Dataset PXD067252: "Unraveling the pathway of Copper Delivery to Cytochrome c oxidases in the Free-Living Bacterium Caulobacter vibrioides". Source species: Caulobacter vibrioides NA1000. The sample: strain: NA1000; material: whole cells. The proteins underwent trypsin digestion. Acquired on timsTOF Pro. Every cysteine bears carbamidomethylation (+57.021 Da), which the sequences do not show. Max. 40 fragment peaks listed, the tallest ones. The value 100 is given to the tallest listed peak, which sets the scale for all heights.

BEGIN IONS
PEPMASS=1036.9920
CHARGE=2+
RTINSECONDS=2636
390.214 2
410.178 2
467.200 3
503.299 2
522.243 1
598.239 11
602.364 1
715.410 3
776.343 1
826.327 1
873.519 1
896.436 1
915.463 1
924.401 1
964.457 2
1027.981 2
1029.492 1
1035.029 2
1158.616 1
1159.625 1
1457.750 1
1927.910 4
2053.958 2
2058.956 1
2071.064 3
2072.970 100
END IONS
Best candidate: SGHQGMPMGMADVATVLWGK
Confidence: 90%
Modified residues: none
Calculated mass: 2071.9642 Da
Matched intensity: 83%
Stretches of unproven order: S1-H3, P7-M8, G9-D12, V13-T15, W18-K20
Fragment matches: y3 at 390.21, b4 at 410.18, b5 at 467.20, y4 at 503.30, b6 at 598.24, y5 at 602.36, b8 at 826.33, y8 at 873.52, y17++ at 896.44, prec-H2O++ at 1027.98, prec at 2072.97